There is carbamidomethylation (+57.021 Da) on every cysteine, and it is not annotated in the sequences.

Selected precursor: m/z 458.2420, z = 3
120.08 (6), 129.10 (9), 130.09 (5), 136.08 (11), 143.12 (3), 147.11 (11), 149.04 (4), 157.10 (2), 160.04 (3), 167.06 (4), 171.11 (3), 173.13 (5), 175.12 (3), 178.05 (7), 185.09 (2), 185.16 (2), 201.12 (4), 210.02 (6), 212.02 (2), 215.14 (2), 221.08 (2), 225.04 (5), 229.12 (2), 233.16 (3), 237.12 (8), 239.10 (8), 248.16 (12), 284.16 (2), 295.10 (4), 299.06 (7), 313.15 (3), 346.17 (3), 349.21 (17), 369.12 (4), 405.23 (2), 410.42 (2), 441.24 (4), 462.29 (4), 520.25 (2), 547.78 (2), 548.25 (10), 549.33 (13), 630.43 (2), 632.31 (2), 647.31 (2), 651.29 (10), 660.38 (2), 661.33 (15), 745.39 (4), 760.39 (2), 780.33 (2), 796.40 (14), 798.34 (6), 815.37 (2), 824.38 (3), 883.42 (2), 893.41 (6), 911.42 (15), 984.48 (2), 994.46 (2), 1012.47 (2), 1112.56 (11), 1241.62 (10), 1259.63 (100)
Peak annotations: [(147.11, "y1 +K"), (248.16, "y2 +T"), (349.21, "y3 +T"), (462.29, "y4 +I"), (549.33, "y5 +S"), (1112.56, "y9"), (1259.63, "y10 +F"), (661.33, "b5"), (911.42, "b7 +YS"), (129.10, "y1-H2O"), (130.09, "y1-NH3"), (547.78, "y9-H2O 2+"), (1241.62, "y10-H2O"), (893.41, "b7-H2O"), (233.16, "a2"), (173.13, "int SI-CO"), (201.12, "int SI"), (215.14, "int IT"), (548.25, "int FRED"), (120.08, "F immonium"), (136.08, "Y immonium")]
Peptide matches:
1) IFREDYSITTK (0.99)
Mass error: +0.5 ppm; Matched intensity: 63%; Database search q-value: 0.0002; Protein: Probable ATP-dependent RNA helicase DDX23 (Ddx23, D3Z0M9); Protein positions: 371-381; Taxon: Mus musculus; Neutral mass: 1371.704 Da; Order taken from the database: R3-D5

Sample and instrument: The sample derives from Mus musculus. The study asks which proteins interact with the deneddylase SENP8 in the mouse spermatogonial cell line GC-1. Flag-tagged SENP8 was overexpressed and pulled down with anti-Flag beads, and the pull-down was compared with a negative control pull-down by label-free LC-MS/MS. Sample conditions: strain: GC-1 spermatogonial cell line; material: cell lysate; genotype: Flag-SENP8 overexpression; extract: anti-Flag immunoprecipitation, in-gel digest. Digestion protease: trypsin. Instrument | Orbitrap Fusion Lumos. Charge deconvolution was applied to those fragments whose charge was readable.